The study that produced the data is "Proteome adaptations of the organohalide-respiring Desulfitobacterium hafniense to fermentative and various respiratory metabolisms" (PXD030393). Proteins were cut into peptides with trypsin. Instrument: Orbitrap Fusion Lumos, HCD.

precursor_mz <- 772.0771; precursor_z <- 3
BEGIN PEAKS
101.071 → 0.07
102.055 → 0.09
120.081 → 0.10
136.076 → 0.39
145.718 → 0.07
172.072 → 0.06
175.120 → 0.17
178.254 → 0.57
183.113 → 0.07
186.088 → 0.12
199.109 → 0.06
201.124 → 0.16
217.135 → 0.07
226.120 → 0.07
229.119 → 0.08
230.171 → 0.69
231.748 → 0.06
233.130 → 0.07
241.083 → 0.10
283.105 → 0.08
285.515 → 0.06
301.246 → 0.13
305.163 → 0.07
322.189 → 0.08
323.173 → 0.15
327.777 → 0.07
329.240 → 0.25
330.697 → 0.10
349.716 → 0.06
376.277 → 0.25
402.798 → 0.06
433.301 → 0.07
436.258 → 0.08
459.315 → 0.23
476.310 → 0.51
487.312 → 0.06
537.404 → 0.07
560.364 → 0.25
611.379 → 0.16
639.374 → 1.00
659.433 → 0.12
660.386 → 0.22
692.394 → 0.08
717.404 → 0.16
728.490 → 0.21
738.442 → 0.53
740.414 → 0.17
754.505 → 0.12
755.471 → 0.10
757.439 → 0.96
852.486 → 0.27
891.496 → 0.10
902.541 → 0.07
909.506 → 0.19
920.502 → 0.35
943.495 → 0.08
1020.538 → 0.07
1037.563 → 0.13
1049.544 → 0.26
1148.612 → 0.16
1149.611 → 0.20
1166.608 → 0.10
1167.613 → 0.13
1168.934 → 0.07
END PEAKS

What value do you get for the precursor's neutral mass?
2313.209 Da, calculated as (m/z − 1.00728) × 3.

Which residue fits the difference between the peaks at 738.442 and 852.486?
A gap of 114.044 fits asparagine (N), residue mass 114.043.

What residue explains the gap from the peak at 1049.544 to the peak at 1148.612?
The residue mass of valine (V) is 99.068, which matches the gap of 99.068.

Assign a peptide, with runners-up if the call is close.
[TMT6plex]-VFYVNGQEVEYPPQIFR
How sure: 99%

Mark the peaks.
101.071  immonium Q
102.055  immonium E
120.081  immonium F
136.076  immonium Y
172.072  int. NG
175.120  y1
186.088  int. GQ
201.124  int. EV-28
226.120  int. PQ
229.119  int. EV
230.171  tag ion
301.246  a1
305.163  y2-17
322.189  y2
323.173  int. PPQ
329.240  b1
330.697  y5^2
436.258  int. PPQI
476.310  b2
611.379  a3
639.374  b3
660.386  y5
738.442  b4
740.414  y6-17
757.439  y6
852.486  b5
891.496  b6-18
909.506  b6
920.502  y7
1020.538  b7-17
1037.563  b7
1049.544  y8
1148.612  y9
1149.611  y9 13C
1166.608  b8
1167.613  b8 13C

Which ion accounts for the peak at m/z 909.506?
Identity of m/z 909.506: b6 - the first 6 residues (VFYVNG), charge 1+.

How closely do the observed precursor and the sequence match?
Calculated m/z 772.0738 implies an error of +4.2 ppm.

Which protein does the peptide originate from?
Cell division protein (Dhaf_2994, B8FYU4), residues 606 to 622.